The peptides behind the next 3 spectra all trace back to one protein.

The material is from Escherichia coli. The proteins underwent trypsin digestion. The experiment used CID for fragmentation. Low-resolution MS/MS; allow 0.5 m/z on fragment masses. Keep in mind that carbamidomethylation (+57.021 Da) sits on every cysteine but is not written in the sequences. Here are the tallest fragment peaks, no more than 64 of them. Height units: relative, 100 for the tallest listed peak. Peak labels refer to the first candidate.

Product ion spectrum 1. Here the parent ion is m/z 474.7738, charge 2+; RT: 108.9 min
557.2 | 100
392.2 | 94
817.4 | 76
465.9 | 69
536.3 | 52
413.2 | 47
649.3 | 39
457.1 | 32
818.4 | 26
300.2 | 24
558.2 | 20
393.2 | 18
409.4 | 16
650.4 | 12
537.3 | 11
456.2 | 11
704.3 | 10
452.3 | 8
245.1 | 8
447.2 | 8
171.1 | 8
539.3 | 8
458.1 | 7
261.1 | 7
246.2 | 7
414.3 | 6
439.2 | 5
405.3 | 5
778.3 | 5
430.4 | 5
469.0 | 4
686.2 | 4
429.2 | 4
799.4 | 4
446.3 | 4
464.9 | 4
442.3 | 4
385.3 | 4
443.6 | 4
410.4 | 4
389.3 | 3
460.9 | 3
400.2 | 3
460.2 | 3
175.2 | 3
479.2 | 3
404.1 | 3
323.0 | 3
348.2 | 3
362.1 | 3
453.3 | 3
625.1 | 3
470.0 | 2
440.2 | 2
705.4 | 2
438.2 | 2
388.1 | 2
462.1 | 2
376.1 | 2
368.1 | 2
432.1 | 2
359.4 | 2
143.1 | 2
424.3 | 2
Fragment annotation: 245.1: y2; 392.2: y3; 479.2: y4; 536.3: y5; 649.3: y6; 778.3: y7; 171.1: b2; 300.2: b3; 413.2: b4; 557.2: b6; 704.3: b7; 817.4: b8; 452.3: b5-H2O; 539.3: b6-H2O; 686.2: b7-H2O; 799.4: b8-H2O; 143.1: a2; 385.3: a4; 465.9: parent-H2O²⁺; 393.2: y3+i; 414.3: b4+i; 453.3: b5-H2O+i; 537.3: y5+i; 558.2: b6+i; 650.4: y6+i; 705.4: b7+i; 818.4: b8+i
Shortlist:
* AVEIGSFLL, near certain

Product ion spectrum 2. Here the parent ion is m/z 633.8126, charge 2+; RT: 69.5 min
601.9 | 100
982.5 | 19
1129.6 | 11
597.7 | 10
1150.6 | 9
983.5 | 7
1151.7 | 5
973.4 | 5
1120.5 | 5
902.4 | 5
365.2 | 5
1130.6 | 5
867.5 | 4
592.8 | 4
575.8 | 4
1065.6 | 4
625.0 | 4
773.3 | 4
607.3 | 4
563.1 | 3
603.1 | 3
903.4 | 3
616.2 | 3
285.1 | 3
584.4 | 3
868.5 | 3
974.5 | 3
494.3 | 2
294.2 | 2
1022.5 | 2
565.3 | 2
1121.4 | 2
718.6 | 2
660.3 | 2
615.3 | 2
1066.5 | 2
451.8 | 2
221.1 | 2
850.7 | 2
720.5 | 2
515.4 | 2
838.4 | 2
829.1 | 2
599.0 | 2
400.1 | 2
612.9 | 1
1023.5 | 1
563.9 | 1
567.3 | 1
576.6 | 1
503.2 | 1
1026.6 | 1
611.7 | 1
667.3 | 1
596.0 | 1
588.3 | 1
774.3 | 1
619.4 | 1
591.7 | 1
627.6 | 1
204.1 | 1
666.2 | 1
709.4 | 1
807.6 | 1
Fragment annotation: 294.2: y2; 365.2: y3; 494.3: y4; 607.3: y5; 867.5: y7; 982.5: y8; 1129.6: y9; 565.3: y9²⁺; 285.1: b2; 660.3: b5; 773.3: b6; 902.4: b7; 973.4: b8; 1120.5: b9; 774.3: b6+i; 868.5: y7+i; 903.4: b7+i; 974.5: b8+i; 983.5: y8+i; 1121.4: b9+i; 1130.6: y9+i
Shortlist:
* HM(ox)DFIIEAFK, near certain

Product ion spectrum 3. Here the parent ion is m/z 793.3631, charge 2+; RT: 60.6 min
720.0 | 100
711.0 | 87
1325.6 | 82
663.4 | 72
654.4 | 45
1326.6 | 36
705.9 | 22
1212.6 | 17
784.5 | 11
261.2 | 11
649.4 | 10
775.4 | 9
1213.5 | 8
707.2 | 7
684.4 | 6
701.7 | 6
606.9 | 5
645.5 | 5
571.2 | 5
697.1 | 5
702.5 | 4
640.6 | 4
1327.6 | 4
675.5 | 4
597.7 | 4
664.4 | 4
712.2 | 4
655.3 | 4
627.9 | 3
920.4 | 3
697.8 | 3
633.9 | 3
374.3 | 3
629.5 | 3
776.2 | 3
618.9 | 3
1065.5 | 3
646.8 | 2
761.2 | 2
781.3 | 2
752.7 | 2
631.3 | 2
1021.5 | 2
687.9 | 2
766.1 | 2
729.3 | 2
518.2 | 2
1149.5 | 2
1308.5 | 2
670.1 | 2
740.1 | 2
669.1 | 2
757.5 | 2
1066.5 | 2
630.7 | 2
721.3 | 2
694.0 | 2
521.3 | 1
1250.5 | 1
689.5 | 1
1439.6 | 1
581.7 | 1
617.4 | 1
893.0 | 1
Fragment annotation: 261.2: y2; 374.3: y3; 521.3: y4; 920.4: y7; 1021.5: y8; 1065.5: b9; 1212.6: b10; 1325.6: b11; 663.4: b11²⁺; 720.0: b12²⁺; 649.4: b6-NH3; 654.4: b11-H2O²⁺; 711.0: b12-H2O²⁺; 775.4: a7; 784.5: parent-H2O²⁺; 1066.5: b9+i; 1213.5: b10+i; 1326.6: b11+i
Shortlist:
* ATYTQTHM(ox)DFIIE, near certain

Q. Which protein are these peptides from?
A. Tryptophanase (tnaA, Q8XB34).

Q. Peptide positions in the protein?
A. AVEIGSFLL (393-401), ATYTQTHMDFIIE (425-437), HMDFIIEAFK (431-440).

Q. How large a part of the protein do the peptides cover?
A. The protein has 471 residues and they cover 25 of them (5%).